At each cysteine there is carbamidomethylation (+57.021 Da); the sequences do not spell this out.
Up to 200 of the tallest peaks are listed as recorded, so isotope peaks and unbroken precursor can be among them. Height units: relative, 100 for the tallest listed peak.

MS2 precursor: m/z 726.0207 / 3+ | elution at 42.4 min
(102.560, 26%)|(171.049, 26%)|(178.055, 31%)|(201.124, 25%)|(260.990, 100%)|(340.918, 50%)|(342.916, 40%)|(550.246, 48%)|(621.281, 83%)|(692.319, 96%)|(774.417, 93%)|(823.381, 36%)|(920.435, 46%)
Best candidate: (ac)-TTYRPLPNDGVDLAASCGAR (high, 90%)
Mods: acetylation on the N-terminus; Molecular formula: C91H146N28O32S; Theoretical neutral mass: 2175.0379 Da; Mass error: +1.1 ppm; Intensity explained: 52%; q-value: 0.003; Neutral mass: 2175.040 Da
Annotation:
y_5 550.246
y_6 621.281
y_7 692.319
y_9 920.435
b_6 774.417

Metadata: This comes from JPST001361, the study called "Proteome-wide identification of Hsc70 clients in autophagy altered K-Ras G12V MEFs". Taxonomy: Mus musculus. Recorded for this sample: strain: mouse embryonic fibroblasts, K-Ras G12V; material: cells; extract: Hsc70 co-immunoprecipitation. Protein digestion was performed with trypsin. The instrument used was Q Exactive.